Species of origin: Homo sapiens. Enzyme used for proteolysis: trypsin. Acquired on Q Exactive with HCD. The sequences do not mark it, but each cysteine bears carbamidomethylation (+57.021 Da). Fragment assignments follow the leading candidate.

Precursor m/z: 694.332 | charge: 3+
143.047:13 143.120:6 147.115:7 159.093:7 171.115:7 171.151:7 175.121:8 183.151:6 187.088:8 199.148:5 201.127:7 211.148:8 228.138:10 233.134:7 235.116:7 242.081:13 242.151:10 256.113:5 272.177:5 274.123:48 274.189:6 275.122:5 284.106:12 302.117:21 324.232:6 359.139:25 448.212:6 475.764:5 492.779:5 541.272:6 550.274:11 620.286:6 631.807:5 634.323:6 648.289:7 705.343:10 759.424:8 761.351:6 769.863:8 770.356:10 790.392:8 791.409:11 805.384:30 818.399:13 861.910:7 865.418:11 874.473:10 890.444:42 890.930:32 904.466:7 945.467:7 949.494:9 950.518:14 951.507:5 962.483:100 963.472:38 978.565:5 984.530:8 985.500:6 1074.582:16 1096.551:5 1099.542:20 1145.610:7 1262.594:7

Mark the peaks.
y1 = 175.121 | y2 = 274.189 | y7 = 865.418 | y8 = 962.483 | y9 = 1099.542 | y9^2 = 550.274 | y10 = 1262.594 | y10^2 = 631.807 | y11^2 = 705.343 | y12^2 = 769.863 | y13^2 = 805.384 | y15^2 = 890.444 | b2 = 302.117 | b3 = 359.139 | y6-18 = 790.392 | y9-18^2 = 541.272 | y12-17^2 = 761.351 | b2-18 = 284.106 | a2 = 274.123 | internal-GL-28 = 143.120 | internal-GL = 171.115 | internal-GLA = 242.151 | immonium W = 159.093

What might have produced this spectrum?
DWGLAEFYHPGQEYNVR, firm, 99%

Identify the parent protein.
Casein kinase II subunit alpha (CSNK2A1, P68400), residues 175 to 191 (other genes whose proteins hold it: 1).

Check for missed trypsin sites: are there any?
None present.

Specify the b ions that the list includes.
b2 and b3.

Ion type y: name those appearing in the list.
y1, y2, y7, y8, y9, y10, y11, y12, y13 and y15.